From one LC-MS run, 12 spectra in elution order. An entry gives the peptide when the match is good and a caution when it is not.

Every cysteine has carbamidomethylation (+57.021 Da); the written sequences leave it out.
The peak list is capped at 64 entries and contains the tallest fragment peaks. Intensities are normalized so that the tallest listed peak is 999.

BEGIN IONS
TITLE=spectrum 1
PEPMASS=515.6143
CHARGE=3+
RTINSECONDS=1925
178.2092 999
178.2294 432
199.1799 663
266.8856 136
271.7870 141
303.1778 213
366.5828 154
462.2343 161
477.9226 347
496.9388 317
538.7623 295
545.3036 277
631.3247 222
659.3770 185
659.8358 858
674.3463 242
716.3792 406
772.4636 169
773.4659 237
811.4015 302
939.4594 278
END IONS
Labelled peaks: 303.1778 y2, 545.3036 y4, 674.3463 y5, 811.4015 y6, 939.4594 y7, 538.7623 y8^2, 659.8358 y9^2, 716.3792 y10^2, 477.9226 y10^3, 199.1799 a2
Putative IDs:
- LIK[+114.0429]HQHELEQR - 0.99
Calculated mass: 1543.8219 Da
Intensity explained: 55%
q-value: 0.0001
From protein: Coiled-coil domain-containing protein 186 (CCDC186, Q7Z3E2)
Taxon: Homo sapiens
Observed mass: 1543.821 Da
Stretches of unproven order: L8-E9, Q10-R11

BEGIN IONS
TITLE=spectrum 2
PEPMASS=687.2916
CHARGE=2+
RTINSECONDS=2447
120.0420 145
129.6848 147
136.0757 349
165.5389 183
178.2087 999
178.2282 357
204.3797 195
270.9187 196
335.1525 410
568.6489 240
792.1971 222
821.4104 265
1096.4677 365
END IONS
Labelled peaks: 335.1525 y2, 821.4104 y5, 1096.4677 y7, 136.0757 imm Y
Putative IDs:
- YNCDK[+114.0429]MICR - 0.90
Calculated mass: 1372.5686 Da
Intensity explained: 34%
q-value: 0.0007
From protein: Ubiquitin-ribosomal protein eL40 fusion protein (UBA52, P62987)
Taxon: Homo sapiens
Observed mass: 1372.569 Da
Stretches of unproven order: Y1-N2, C3-D4, K5-I7, C8-R9

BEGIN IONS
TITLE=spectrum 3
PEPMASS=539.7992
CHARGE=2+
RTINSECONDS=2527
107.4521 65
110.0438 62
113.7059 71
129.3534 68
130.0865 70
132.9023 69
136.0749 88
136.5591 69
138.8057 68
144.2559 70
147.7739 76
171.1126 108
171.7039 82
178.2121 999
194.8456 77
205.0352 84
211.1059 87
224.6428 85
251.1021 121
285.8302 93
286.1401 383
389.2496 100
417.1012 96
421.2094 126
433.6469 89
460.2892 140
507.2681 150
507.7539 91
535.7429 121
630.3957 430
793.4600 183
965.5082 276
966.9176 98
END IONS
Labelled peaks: 389.2496 y2, 460.2892 y3, 630.3957 y5, 793.4600 y6, 965.5082 y8, 171.1126 b2, 286.1401 b3, 130.0865 y1-NH3, 136.0749 imm Y
Putative IDs:
- LGDYGLAK[+114.0429]K - 0.90
- LGDYGLAKK[+114.0429] - 0.10
These differ only in where the modification sits.
Calculated mass: 1077.5819 Da
Intensity explained: 37%
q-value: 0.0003
From protein: Serine/threonine-protein kinase Nek9 (NEK9, Q8TD19)
Taxon: Homo sapiens
Observed mass: 1077.584 Da
Stretches of unproven order: G5-L6, K8-K9

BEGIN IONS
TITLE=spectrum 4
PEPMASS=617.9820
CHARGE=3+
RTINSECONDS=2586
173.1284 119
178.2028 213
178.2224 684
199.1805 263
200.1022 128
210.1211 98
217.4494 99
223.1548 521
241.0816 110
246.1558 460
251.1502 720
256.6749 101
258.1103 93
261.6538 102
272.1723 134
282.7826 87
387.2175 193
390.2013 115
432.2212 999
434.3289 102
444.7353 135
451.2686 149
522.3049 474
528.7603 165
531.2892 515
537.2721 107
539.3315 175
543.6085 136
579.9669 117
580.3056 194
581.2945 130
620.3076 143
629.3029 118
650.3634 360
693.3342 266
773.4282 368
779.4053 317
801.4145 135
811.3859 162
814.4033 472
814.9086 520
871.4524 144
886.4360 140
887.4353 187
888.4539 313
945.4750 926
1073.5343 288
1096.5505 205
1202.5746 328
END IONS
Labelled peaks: 246.1558 y2, 432.2212 y4, 531.2892 y5, 773.4282 y6, 387.2175 y6^2, 888.4539 y7, 444.7353 y7^2, 945.4750 y8, 1073.5343 y9, 537.2721 y9^2, 1202.5746 y10, 251.1502 b2, 451.2686 b4, 522.3049 b5, 261.6538 b5^2, 650.3634 b6, 779.4053 b7, 528.7603 y9-NH3^2, 223.1548 a2, 200.1022 internal AQ, 258.1103 internal QE
Putative IDs:
- HLSIAQEQGDK[+114.0429]VGEAR - 0.99
Calculated mass: 1850.9235 Da
Intensity explained: 59%
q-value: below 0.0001
From protein: G-protein-signaling modulator 1 (GPSM1, Q86YR5)
Taxon: Homo sapiens
Observed mass: 1850.924 Da
Stretches of unproven order: H1-L2, S3-I4, G13-E14, A15-R16

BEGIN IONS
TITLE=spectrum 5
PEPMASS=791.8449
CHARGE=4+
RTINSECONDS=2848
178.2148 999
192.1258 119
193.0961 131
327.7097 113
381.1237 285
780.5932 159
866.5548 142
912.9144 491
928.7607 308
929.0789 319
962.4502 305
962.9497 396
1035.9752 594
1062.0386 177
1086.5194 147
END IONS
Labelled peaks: 912.9144 y15^2, 962.4502 y16^2, 1035.9752 y17^2, 928.7607 y23^3, 381.1237 b3, 193.0961 a2, 962.9497 y16^2 iso1
Putative IDs:
- GYCPDCNQVFVDETSTQNHK[+114.0429]QNSGHK - 0.55
- GYCPDCNQVFVDETSTQNHKQNSGHK[+114.0429] - 0.05
- other - 0.40
These differ only in where the modification sits.
Observed mass: 3163.350 Da

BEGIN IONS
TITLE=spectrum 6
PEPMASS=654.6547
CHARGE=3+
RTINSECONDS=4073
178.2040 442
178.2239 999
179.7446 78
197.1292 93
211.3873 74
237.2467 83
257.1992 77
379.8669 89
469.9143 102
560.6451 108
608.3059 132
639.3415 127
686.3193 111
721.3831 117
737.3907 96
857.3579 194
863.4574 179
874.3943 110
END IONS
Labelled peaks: 608.3059 y5, 721.3831 y6, 863.4574 y8, 857.3579 b6
Putative IDs:
- FEHQEWK[+114.0429]AAIEAFNK - 0.90
Calculated mass: 1960.9432 Da
Intensity explained: 19%
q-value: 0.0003
From protein: Signal recognition particle subunit SRP68 (SRP68, Q9UHB9)
Taxon: Homo sapiens
Observed mass: 1960.942 Da
Stretches of unproven order: F1-W6, E11-K15

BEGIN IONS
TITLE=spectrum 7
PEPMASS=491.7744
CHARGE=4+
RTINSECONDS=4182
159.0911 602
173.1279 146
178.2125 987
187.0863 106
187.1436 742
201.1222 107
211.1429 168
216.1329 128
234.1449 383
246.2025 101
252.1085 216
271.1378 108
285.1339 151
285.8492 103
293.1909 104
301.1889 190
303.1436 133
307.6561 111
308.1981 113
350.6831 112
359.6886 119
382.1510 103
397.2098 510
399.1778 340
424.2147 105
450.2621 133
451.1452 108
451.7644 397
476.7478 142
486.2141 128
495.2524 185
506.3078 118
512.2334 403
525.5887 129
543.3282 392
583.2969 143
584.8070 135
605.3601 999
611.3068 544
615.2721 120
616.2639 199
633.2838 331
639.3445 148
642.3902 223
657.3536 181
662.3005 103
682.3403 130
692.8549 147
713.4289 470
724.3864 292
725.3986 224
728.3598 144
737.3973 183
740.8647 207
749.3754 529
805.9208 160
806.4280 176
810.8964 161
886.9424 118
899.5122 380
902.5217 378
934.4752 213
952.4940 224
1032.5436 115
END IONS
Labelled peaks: 301.1889 y3, 543.3282 y4, 642.3902 y5, 713.4289 y6, 899.5122 y7, 450.2621 y7^2, 737.3973 b6, 952.4940 b8, 476.7478 b8^2, 934.4752 b8-H2O, 159.0911 imm W
Putative IDs:
- LFHPLEQSIWAVK[+114.0429]GPK - 0.85
- other - 0.15
Calculated mass: 1963.0680 Da
Intensity explained: 20%
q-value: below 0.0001
From protein: Oxysterol-binding protein-related protein 8 (OSBPL8, Q9BZF1)
Taxon: Homo sapiens
Observed mass: 1963.068 Da
Stretches of unproven order: L1-E6, Q7-S8, G14-K16
Probably co-isolated: FNHFSLTLNTNHGHILVDYSK (5+), giving 234.1449 y2, 397.2098 y3, 399.1778 b3, 512.2334 y4, 611.3068 y5, 633.2838 b5, 724.3864 y6

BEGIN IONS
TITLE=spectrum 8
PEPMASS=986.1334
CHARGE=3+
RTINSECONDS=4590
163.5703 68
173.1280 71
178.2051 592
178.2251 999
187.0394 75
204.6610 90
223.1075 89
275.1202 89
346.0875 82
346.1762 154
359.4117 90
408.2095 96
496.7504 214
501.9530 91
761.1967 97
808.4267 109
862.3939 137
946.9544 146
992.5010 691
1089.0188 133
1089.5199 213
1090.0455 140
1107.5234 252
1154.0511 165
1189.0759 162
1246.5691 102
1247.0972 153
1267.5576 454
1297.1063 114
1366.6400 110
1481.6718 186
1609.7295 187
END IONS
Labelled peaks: 408.2095 y4, 808.4267 y7, 992.5010 y9, 496.7504 y9^2, 1107.5234 y10, 1267.5576 y11, 1366.6400 y12, 1609.7295 y14, 946.9544 y17^2, 1089.0188 y20^2, 1189.0759 y22^2, 1246.5691 y23^2, 1297.1063 y24^2, 1089.5199 y10-H2O, 346.1762 b3-H2O, 173.1280 a2
Putative IDs:
- ISYTDAEGNLGLLENVCDPSGK[+114.0429]TSSSK - 0.90
Calculated mass: 2955.3768 Da
Intensity explained: 51%
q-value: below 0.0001
From protein: WD repeat and HMG-box DNA-binding protein 1 (WDHD1, O75717)
Taxon: Homo sapiens
Observed mass: 2955.378 Da
Stretches of unproven order: I1-Y3, A6-E7, G8-L10, G11-L13, E14-N15, P19-S20, G21-T23, S24-K27

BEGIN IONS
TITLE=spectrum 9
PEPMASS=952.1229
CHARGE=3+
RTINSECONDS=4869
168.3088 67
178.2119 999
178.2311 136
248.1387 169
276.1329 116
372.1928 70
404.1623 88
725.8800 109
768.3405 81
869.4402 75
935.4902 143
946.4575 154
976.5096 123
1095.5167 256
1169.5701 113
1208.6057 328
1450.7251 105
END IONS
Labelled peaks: 935.4902 y8, 1095.5167 y9, 1208.6057 y10, 1450.7251 y11, 725.8800 y11^2, 276.1329 b2, 372.1928 b3-NH3, 248.1387 a2, 946.4575 p-NH3^3
Putative IDs:
- QFLECAQNQGDIK[+114.0429]LCEGFNEVLK - 0.60
- other - 0.40
Observed mass: 2853.347 Da

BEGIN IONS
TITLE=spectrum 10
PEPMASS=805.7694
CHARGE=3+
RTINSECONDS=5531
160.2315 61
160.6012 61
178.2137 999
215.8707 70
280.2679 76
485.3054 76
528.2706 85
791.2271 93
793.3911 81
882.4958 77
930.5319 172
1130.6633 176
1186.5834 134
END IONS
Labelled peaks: 930.5319 y7, 1130.6633 y9, 528.2706 b9^2, 1186.5834 b10
Putative IDs:
- KDQVELVENMVTVGK[+114.0429]TILER - 0.60
- other - 0.40
Observed mass: 2414.286 Da

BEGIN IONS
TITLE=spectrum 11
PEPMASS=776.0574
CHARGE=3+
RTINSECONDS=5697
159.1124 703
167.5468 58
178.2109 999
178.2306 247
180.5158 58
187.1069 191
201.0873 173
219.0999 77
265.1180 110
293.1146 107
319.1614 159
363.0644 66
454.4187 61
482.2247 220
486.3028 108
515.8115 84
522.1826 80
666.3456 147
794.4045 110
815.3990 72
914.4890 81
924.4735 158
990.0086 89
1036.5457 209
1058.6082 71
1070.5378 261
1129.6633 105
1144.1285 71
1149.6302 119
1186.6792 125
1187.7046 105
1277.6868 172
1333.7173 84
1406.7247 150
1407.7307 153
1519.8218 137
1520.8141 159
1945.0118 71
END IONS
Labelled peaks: 319.1614 y3, 482.2247 y4, 666.3456 y6, 794.4045 y7, 1036.5457 y8, 1149.6302 y9, 1277.6868 y10, 1406.7247 y11, 1519.8218 y12, 924.4735 y15^2, 1070.5378 y17^2, 187.1069 b2, 159.1124 a2, 265.1180 internal YE-CO, 293.1146 internal YE, 522.1826 internal YEND, 1407.7307 y11 iso1, 1520.8141 y12 iso1
Putative IDs:
- SVYENDVLEQLK[+114.0429]QALYGDK - 0.99
Calculated mass: 2325.1489 Da
Intensity explained: 54%
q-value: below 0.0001
From protein: Regulation of nuclear pre-mRNA domain-containing protein 1A (RPRD1A, Q96P16)
Taxon: Homo sapiens
Observed mass: 2325.150 Da
Stretches of unproven order: S1-V2, Y3-E4, N5-V7, A14-L15, G17-K19

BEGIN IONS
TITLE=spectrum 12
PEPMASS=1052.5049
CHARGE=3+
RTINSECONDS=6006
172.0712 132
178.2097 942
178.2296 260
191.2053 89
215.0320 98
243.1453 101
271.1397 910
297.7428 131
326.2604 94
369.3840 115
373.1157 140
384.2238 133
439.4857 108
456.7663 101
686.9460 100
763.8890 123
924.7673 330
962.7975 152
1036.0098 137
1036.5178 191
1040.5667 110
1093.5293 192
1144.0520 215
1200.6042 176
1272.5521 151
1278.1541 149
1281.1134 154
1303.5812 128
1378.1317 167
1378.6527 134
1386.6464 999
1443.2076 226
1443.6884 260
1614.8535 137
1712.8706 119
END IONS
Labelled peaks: 763.8890 y11^2, 1712.8706 y13, 1036.0098 y17^2, 1093.5293 y18^2, 1144.0520 y19^2, 1200.6042 y20^2, 1386.6464 y23^2, 1443.2076 y24^2, 172.0712 b2, 271.1397 b3, 384.2238 b4, 1378.1317 b24^2, 243.1453 a3, 1036.5178 y17^2 iso1
Putative IDs:
- NGVLPDCLTDGSDVVSDLEHEEMK[+114.0429]ILR - 0.90
Calculated mass: 3154.4911 Da
Intensity explained: 50%
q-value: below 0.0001
From protein: Cilia- and flagella-associated protein 36 (CFAP36, Q96G28)
Taxon: Homo sapiens
Observed mass: 3154.493 Da
Stretches of unproven order: N1-G2, P5-C7, G11-V14, V15-S16, D17-K24, I25-R27

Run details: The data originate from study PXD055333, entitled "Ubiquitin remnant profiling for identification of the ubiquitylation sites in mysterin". Taxon: Homo sapiens. Digest: trypsin. Which instrument and fragmentation? Orbitrap Fusion Lumos and HCD.